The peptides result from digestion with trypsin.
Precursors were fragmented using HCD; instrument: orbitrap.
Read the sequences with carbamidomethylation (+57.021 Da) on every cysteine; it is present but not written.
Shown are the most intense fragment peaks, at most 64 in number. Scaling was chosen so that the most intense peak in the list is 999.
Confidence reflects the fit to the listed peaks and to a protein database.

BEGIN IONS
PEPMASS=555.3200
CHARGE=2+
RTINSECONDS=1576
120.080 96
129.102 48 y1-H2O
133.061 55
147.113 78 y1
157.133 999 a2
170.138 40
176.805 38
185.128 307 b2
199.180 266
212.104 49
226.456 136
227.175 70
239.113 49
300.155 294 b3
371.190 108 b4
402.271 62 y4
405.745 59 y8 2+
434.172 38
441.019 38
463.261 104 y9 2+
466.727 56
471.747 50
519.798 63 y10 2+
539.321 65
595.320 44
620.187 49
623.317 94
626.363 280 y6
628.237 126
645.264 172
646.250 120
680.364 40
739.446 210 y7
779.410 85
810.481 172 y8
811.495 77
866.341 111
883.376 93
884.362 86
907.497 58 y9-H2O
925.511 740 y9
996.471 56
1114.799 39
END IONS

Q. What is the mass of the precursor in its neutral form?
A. Applying (m/z − 1.00728) × 2 yields 1108.625 Da.

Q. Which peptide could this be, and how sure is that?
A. AIDALSHVGVK 99%

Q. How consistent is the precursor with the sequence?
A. Calc. m/z 555.3193, error +1.3 ppm.

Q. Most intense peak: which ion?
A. Ion a2 is the peak at m/z 157.133: the first 2 residues (AI), charge 1+, minus CO.

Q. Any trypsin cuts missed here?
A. No.